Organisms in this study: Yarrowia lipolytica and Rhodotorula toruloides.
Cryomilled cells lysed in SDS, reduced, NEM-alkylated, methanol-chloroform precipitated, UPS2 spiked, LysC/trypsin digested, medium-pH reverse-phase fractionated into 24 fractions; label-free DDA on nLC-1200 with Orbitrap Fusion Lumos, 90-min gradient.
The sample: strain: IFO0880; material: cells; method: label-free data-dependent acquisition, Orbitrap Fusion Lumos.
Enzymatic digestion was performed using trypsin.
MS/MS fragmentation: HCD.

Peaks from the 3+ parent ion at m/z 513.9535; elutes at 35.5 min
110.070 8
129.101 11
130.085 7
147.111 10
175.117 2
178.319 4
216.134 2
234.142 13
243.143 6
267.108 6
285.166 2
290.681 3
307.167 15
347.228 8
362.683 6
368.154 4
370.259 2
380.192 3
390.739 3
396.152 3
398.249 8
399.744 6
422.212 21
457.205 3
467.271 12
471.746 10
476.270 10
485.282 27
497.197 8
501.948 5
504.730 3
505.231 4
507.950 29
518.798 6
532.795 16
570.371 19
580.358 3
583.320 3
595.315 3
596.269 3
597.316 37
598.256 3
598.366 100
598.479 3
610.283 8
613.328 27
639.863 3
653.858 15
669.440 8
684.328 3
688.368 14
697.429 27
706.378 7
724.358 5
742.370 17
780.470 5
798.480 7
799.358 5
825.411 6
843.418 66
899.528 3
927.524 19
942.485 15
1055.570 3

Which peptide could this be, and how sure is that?
RQLSLVTEHELSK (0.99)

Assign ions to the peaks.
imm(H) (110.070), y1-H2O (129.101), y1-NH3 (130.085), y1 (147.111), y2-H2O (216.134), y2 (234.142), b4++ (243.143), int EH (267.108), b2 (285.166), b5-H2O++ (290.681), y5++ (307.167), y3 (347.228), y6-H2O++ (362.683), int TEH (368.154), a3 (370.259), int HEL (380.192), b7-H2O++ (390.739), int EHE (396.152), b3 (398.249), b7++ (399.744), y7++ (422.212), b4-H2O (467.271), y8++ (471.746), y4 (476.270), b4 (485.282), int TEHE (497.197), precursor-H2O+++ (507.950), b9++ (532.795), a5 (570.371), b5-H2O (580.358), y5-H2O (595.315), b10++ (597.316), b5 (598.366), y5 (613.328), b11++ (653.858), a6 (669.440), b12-H2O++ (688.368), b6 (697.429), y6-H2O (724.358), y6 (742.370), b7-H2O (780.470), b7 (798.480), y7-H2O (825.411), y7 (843.418), a8 (899.528), b8 (927.524), y8 (942.485), y9 (1055.570)